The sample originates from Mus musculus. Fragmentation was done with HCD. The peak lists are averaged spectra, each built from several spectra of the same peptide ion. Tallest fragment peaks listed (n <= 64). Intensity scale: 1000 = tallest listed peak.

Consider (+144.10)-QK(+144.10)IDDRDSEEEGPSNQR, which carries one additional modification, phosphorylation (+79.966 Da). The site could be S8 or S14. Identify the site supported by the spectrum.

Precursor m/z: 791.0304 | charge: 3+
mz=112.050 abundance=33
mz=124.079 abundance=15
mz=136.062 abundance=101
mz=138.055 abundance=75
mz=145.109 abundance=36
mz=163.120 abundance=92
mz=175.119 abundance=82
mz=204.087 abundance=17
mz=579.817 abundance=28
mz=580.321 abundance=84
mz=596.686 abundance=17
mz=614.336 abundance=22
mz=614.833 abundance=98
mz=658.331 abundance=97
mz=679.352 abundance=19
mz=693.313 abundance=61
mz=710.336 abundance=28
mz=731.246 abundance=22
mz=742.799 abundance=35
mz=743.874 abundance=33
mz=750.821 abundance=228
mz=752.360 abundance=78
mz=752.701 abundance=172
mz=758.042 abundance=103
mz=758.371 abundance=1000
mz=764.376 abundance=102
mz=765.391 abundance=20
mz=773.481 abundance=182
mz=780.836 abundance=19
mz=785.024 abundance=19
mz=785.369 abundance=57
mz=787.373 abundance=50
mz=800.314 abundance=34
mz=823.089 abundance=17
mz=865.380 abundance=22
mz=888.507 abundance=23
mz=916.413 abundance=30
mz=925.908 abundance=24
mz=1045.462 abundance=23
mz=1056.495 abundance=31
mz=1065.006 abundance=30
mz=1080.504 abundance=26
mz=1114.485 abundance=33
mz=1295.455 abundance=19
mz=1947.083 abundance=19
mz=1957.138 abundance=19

y_6 at 658.331, y_7 at 787.373 and y_8 at 916.413 will fit S8 but will not fit S14. It is on S8, making the peptide (+144.10)-QK(+144.10)IDDRDS(+79.97)EEEGPSNQR.

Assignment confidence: secure
Explained peaks:
758.37 → precursor-H3PO4 3+
750.82 → y_13-H3PO4 2+
773.48 → b_4
614.83 → b_8-H3PO4 2+
658.33 → y_6
580.32 → b_7 2+
175.12 → y_1
693.31 → y_12-H3PO4 2+
785.37 → precursor-NH3 3+
787.37 → y_7
145.11 → cleaved tag
1114.49 → y_10-H3PO4
743.87 → b_10-H3PO4 2+
916.41 → y_8
925.91 → b_13-NH3 2+
888.51 → b_5
1045.46 → y_9
679.35 → b_9-H3PO4 2+
785.02 → precursor-H2O 3+